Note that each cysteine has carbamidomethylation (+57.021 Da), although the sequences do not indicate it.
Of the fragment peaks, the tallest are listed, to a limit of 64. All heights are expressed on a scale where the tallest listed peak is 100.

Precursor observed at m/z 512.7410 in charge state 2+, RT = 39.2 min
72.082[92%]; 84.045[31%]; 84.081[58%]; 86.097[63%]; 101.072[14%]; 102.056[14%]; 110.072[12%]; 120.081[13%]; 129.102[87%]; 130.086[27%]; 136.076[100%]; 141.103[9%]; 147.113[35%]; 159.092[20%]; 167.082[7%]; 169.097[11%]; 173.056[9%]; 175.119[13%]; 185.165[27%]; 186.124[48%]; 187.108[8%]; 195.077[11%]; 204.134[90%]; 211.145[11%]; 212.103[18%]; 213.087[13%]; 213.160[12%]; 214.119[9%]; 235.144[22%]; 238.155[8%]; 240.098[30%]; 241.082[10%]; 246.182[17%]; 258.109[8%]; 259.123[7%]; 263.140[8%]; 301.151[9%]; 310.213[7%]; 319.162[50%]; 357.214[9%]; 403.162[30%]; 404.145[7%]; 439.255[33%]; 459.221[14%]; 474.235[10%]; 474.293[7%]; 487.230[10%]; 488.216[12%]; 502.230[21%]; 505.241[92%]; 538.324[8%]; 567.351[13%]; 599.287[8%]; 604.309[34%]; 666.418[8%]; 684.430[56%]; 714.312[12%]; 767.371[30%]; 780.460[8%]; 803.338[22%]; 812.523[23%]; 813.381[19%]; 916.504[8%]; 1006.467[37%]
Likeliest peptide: QEYVWDGK
Confidence: 99%
Modified residues: none; Elemental formula: C47H65N11O15; Monoisotopic mass: 1023.4662 Da; Precursor error: +1.3 ppm; Explained intensity: 66%; Measured neutral mass: 1023.467 Da
Peak assignments:
72.082[92%] (Imm-V); 84.045[31%] (Imm-E-H2O); 84.081[58%] (Imm-K-NH3); 86.097[63%] (none); 101.072[14%] (a1+); 102.056[14%] (Imm-E); 110.072[12%] (none); 120.081[13%] (none); 129.102[87%] (y1-H2O+); 130.086[27%] (y1-NH3+); 136.076[100%] (Imm-Y); 141.103[9%] (none); 147.113[35%] (y1+); 159.092[20%] (Imm-W); 167.082[7%] (none); 169.097[11%] (none); 173.056[9%] (int. DG); 175.119[13%] (none); 185.165[27%] (none); 186.124[48%] (y2-H2O+); 187.108[8%] (y2-NH3+); 195.077[11%] (none); 204.134[90%] (y2+); 211.145[11%] (none); 212.103[18%] (none); 213.087[13%] (none); 213.160[12%] (none); 214.119[9%] (none); 235.144[22%] (int. YV-CO); 238.155[8%] (none); 240.098[30%] (b2-H2O+); 241.082[10%] (b2-NH3+); 246.182[17%] (none); 258.109[8%] (b2+); 259.123[7%] (none); 263.140[8%] (int. YV); 301.151[9%] (y3-H2O+); 310.213[7%] (none); 319.162[50%] (y3+); 357.214[9%] (none); 403.162[30%] (b3-H2O+); 404.145[7%] (b3-NH3+); 439.255[33%] (none); 459.221[14%] (none); 474.235[10%] (none); 474.293[7%] (none); 487.230[10%] (y4-H2O+); 488.216[12%] (y4-NH3+); 502.230[21%] (b4-H2O+); 505.241[92%] (y4+); 538.324[8%] (none); 567.351[13%] (none); 599.287[8%] (none); 604.309[34%] (y5+); 666.418[8%] (none); 684.430[56%] (none); 714.312[12%] (none); 767.371[30%] (y6+); 780.460[8%] (none); 803.338[22%] (b6-H2O+); 812.523[23%] (none); 813.381[19%] (none); 916.504[8%] (none); 1006.467[37%] (none)

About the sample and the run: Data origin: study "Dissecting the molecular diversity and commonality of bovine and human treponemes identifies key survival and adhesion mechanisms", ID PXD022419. Conditions of this sample: organism: Treponema phagedenis; material: cell pellet. Peptides were generated by digestion with trypsin. Data acquired on Q Exactive.